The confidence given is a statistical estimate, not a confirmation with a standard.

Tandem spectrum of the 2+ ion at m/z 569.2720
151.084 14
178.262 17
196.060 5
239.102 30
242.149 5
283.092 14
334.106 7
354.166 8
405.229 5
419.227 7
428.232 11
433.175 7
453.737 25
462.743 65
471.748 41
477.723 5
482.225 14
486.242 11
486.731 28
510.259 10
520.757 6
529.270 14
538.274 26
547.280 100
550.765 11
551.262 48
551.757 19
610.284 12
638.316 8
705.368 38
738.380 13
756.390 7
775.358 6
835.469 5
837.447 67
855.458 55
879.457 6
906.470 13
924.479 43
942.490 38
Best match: GEM[+15.9949]VPSRQAF
Estimated confidence: 90%
Modified residues: oxidation on M3; Formula: C48H76N14O16S; Theoretical neutral mass: 1136.5284 Da; Matched intensity: 10%; Protein: Leucine-zipper-like transcriptional regulator 1 (LZTR1, Q8N653); Location: 711-720; Precursor neutral mass: 1136.529 Da; Order not shown by the fragments: G1-M3, P5-A9
Identified fragments:
y6: 705.37
b9++: 486.73
b4: 433.18
b3: 334.11
b9-H2O++: 477.72

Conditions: This sample is of Homo sapiens origin. Sample details: material: brain tumor tissue; clinical group: medulloblastoma; extract: HLA class I immunoprecipitation (W6/32). The peptides were analyzed without enzymatic digestion. Instrument and fragmentation method: Orbitrap Fusion Lumos, CID.